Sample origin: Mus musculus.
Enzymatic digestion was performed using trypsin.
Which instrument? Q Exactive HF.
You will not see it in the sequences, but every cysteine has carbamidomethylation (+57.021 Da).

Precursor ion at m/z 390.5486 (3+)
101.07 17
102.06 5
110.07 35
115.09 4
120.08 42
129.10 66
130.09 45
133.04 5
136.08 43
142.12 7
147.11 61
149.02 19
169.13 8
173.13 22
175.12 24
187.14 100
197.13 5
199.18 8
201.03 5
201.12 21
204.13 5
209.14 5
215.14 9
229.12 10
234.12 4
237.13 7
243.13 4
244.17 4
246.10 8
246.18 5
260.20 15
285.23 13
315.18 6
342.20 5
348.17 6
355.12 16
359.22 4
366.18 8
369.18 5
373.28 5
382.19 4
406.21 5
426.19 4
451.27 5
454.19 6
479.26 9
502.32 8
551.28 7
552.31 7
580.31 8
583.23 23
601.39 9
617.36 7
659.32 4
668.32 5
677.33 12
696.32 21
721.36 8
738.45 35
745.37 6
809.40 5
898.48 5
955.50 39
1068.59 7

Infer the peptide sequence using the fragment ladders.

Neutral mass 1168.624 Da (precursor m/z 390.5486, 3+).

y series, read from the C-terminus, beginning at water plus a proton (19.018):
y1 147.11: +128.09 = K
y2 260.20: +113.09 = L/I
y3 373.28: +113.08 = L/I
y4 502.32: +129.04 = E
y5 601.39: +99.07 = V
y6 738.45: +137.06 = H
y7 898.48: +160.03 = C(+57.02)
y8 955.50: +57.02 = G
y9 1068.59: +113.09 = L/I
Going from the last y ion to the whole peptide (MH+): 101.04 = T

From a start of one proton (1.007), the b ions read from the N-terminal end:
b2 215.14: +214.13 = a gap consistent with L/I + T
b? 668.32: +453.18 = a gap that this step does not resolve

Peptide matched to the spectrum: TLGCHVEILK, computed mass 1168.627 Da. The mass differences alone cannot distinguish L from I.

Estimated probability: 99%
Peak assignments: 147.11 (y1) | 260.20 (y2) | 373.28 (y3) | 187.14 (y3++) | 502.32 (y4) | 601.39 (y5) | 738.45 (y6) | 898.48 (y7) | 955.50 (y8) | 1068.59 (y9) | 215.14 (b2) | 668.32 (b6) | 129.10 (y1-H2O) | 130.09 (y1-NH3) | 197.13 (b2-H2O) | 244.17 (a3) | 201.12 (int(VE-CO)) | 209.14 (int(HV-CO)) | 229.12 (int(VE)) | 237.13 (int(HV)) | 243.13 (int(EI)) | 342.20 (int(VEI)) | 348.17 (int(HVE-H2O)) | 355.12 (int(GCH)) | 366.18 (int(HVE)) | 454.19 (int(GCHV)) | 479.26 (int(HVEI)) | 102.06 (imm(E)) | 110.07 (imm(H)) | 133.04 (imm(C(cam)))